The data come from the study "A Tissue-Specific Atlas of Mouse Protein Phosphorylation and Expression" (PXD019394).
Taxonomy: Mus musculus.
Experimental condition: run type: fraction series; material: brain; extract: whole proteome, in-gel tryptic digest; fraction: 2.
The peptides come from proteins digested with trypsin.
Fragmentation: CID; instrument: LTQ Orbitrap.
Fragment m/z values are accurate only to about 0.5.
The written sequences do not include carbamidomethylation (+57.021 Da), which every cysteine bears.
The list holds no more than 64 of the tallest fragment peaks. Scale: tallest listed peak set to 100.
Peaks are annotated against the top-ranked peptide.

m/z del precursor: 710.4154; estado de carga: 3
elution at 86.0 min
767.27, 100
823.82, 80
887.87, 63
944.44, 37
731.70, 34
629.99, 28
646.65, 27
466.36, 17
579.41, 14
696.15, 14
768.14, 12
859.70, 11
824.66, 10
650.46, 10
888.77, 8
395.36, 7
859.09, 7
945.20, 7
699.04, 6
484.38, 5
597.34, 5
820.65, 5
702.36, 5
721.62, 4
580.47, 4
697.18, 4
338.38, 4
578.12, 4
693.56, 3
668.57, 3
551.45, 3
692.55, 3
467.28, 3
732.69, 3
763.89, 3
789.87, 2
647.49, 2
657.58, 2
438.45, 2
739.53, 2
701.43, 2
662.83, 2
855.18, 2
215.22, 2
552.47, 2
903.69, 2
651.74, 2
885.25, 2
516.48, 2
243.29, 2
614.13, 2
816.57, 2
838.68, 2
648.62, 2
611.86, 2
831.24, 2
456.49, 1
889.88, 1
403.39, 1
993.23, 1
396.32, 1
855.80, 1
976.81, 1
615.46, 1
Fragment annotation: y14++ at 767.27; y15++ at 823.82; y17++ at 887.87; y18++ at 944.44; y13++ at 731.70; y18+++ at 629.99; y11++ at 646.65; b5-H2O at 466.36; b6-H2O at 579.41; y12++ at 696.15; b7-H2O at 650.46; y16++ at 859.09; b5 at 484.38; y6 at 702.36; b6-H2O isotope at 580.47; y10++ at 578.12; b7 at 668.57; b5-H2O isotope at 467.28; b8 at 739.53
Match: ELLGAIAAVHPEIISVLLDR (very strong, 99%)
Formula: C97H165N25O28
Precursor mass error: -0.6 ppm
Backbone bonds with an ion: 10 of 19
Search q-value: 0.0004
Precursor neutral mass: 2128.224 Da
Residues whose order the peaks leave open: E1-L2, P11-I14, S15-R20